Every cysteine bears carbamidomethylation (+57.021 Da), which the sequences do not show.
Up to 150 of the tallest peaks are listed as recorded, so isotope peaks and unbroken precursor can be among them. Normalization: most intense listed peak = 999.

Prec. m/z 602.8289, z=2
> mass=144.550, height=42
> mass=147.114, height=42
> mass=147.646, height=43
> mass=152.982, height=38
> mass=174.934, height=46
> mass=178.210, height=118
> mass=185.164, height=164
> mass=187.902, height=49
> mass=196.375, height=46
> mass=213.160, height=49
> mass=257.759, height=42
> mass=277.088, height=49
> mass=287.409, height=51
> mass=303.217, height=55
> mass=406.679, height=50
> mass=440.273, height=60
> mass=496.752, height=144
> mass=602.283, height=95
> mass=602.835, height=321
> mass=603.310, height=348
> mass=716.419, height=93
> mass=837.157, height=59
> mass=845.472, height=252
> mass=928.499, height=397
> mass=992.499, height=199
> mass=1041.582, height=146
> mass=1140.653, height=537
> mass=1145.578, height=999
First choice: VLM[Oxidation]EYIHRK (prob. 99%)
PTMs: oxidation on M3
Monoisotopic mass: 1203.6434 Da
Matched intensity: 35%
Measured neutral mass: 1203.643 Da
Stretches of unproven order: V1-L2, Y5-I6
Peak labels:
147.114 → y1
185.164 → a2
213.160 → b2
303.217 → y2
440.273 → y3
496.752 → y7²⁺
716.419 → y5
845.472 → y6
928.499 → y7-CH4SO
992.499 → y7
1041.582 → y8-CH4SO

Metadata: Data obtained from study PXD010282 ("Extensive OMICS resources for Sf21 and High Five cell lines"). The study covers Spodoptera frugiperda and Trichoplusia ni. Sample details: strain: High Five; material: cells; extract: tryptic peptides, high pH reversed-phase prefractionated; method: MaxQuant Andromeda peak list, HCD FTMS. Protein cleavage by trypsin. Where isotope peaks gave a fragment's charge, it was converted to its singly charged m/z.